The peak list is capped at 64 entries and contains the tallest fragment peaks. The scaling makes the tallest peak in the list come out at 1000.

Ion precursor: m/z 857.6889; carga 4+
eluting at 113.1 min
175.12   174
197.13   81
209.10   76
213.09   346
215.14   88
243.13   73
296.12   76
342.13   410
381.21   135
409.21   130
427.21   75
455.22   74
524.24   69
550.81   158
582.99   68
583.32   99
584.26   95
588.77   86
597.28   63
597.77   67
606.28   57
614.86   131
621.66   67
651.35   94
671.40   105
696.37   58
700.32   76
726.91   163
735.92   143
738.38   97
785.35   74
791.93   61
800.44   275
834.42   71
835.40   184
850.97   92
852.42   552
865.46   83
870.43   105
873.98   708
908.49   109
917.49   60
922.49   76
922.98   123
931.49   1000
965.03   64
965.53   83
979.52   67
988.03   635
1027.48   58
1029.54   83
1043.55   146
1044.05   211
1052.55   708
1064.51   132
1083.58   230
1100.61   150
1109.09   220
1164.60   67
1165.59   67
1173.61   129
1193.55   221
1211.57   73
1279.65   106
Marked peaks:
- 175.12: y1
- 1100.61: y9
- 550.81: y9²⁺
- 614.86: y10²⁺
- 671.40: y11²⁺
- 735.92: y12²⁺
- 800.44: y13²⁺
- 873.98: y14²⁺
- 582.99: y14³⁺
- 931.49: y15²⁺
- 988.03: y16²⁺
- 1052.55: y17²⁺
- 1109.09: y18²⁺
- 1173.61: y19²⁺
- 1279.65: y21²⁺
- 427.21: b4
- 870.43: b8
- 606.28: b11²⁺
- 1083.58: y9-NH3
- 726.91: y12-H2O²⁺
- 791.93: y13-NH3²⁺
- 865.46: y14-NH3²⁺
- 922.49: y15-H2O²⁺
- 922.98: y15-NH3²⁺
- 979.52: y16-NH3²⁺
- 1043.55: y17-H2O²⁺
- 1044.05: y17-NH3²⁺
- 1164.60: y19-H2O²⁺
- 296.12: b3-H2O
- 409.21: b4-H2O
- 651.35: b6-H2O
- 738.38: b7-H2O
- 852.42: b8-H2O
- 1064.51: b10-H2O
- 1193.55: b11-H2O
- 597.28: b11-H2O²⁺
- 597.77: b11-NH3²⁺
- 197.13: int(TL-H2O)
- 213.09: int(PD)
- 215.14: int(TL)
- 243.13: int(EI)
- 342.13: int(PDE)
- 455.22: int(PDEI)
- 584.26: int(PDEIE)
Interpretation: EPSLKNSNPDEIEIDFET[Formyl]LKPSTLRELER (probable)
Error: +3.2 ppm
Cleavages seen: 14 of 28
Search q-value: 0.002
Species: Homo sapiens
Observed mass: 3426.726 Da
Residues the ladder does not order: E1-L4, K5-N8, P9-D10, P21-E28

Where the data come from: In terms of species, the sample is from Homo sapiens. The study asks how PRMT2/4-mediated arginine methylation regulates BRD4 in transcription and DNA repair. Myc-BRD4 expressed in HEK293T cells was immunoprecipitated, gel-separated and digested to map arginine methylation sites by LC-MS/MS. Sample details: strain: HEK293T; material: Myc-BRD4 immunoprecipitate gel band; genotype: overexpression of Myc-BRD4. Enzymatic digestion was performed using trypsin. The fragmentation method was HCD, and the measurements were made on Orbitrap Fusion Lumos.